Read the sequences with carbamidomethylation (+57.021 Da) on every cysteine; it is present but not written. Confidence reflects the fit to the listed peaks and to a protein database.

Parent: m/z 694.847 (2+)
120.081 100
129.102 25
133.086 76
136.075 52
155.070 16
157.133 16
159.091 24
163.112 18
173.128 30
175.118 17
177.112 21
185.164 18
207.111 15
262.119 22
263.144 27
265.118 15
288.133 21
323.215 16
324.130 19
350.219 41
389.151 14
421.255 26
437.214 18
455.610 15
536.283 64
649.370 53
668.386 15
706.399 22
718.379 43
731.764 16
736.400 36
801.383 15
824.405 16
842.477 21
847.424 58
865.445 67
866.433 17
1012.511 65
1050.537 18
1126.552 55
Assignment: LVHADLSEFNML
Reliability: 0.99
PTMs: none; Elemental formula: C62H97N15O19S; Backbone bonds with an ion: 8 of 11; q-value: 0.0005; Protein match: Serine/threonine-protein kinase RIO1 (RIOK1, Q9BRS2); Position in protein: 320-331; Measured neutral mass: 1387.679 Da; Order taken from the database: L1-H3, M11-L12
Peak assignments:
ion	m/z
imm(F)	120.081
a2	185.164
int(FN)	262.119
y2	263.144
int(HAD)	324.130
b3	350.219
b4	421.255
int(HADL)	437.214
b5	536.283
b6	649.370
b7	736.400
b8-H2O	847.424
b8	865.445
b9	1012.511
b10	1126.552

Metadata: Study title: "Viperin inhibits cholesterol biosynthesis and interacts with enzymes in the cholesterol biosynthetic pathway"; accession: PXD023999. Source organism: Homo sapiens. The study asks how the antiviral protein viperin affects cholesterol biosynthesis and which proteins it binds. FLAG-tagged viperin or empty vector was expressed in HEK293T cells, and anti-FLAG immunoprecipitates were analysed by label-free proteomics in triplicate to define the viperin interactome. Conditions of this sample: strain: HEK293T; material: cells; genotype: 3x-FLAG-viperin overexpression; treatment: anti-FLAG pull-down; extract: anti-FLAG immunoprecipitation. Peptides were produced with trypsin as the protease. Instrument: Orbitrap Fusion; fragmentation: HCD.